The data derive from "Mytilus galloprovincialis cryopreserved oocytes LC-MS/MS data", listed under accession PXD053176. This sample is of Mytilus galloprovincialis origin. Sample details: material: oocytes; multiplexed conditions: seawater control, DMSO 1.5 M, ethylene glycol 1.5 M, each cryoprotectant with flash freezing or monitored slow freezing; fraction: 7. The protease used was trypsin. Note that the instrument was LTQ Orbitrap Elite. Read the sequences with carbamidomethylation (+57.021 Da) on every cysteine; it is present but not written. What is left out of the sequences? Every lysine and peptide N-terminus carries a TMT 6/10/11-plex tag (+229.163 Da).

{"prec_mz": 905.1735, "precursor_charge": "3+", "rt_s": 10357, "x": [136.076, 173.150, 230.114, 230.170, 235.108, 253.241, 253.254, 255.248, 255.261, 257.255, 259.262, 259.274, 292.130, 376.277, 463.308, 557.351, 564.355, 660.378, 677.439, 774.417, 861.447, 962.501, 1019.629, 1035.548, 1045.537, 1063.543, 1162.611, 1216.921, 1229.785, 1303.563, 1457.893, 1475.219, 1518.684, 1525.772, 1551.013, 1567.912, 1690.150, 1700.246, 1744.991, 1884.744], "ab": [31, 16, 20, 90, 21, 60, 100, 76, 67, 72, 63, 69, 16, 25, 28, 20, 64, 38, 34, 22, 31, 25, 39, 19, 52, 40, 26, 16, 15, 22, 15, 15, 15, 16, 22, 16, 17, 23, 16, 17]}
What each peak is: 376.277 is y1 +K | 463.308 is y2 +S | 564.355 is y3 +T | 677.439 is y4 +L | 1019.629 is y7 +ITQ | 660.378 is b4 | 774.417 is b5 +N | 861.447 is b6 +S | 962.501 is b7 +T | 1063.543 is b8 +T | 1162.611 is b9 +V | 1045.537 is b8-H2O | 1035.548 is a8 | 292.130 is internal YAG | 136.076 is imm. Y | 230.170 is whole tag
Shortlist:
1) TTLDNSTTVQYAGLITQLTSK (99%)
Modifications: only the fixed ones
Chemical formula: C113[13C]8H203N27[15N]2O40
Precursor mass error: +1.3 ppm
Intensity explained: 42%
Bonds covered: 11 of 20
Protein: Dynein light chain roadblock (MGAL_10B074721, A0A8B6BRC4)
Position in protein: 32-52
Protein's organism: Mytilus galloprovincialis
Neutral mass: 2712.499 Da
Order taken from the database: T1-D4, Q10-L14, I15-Q17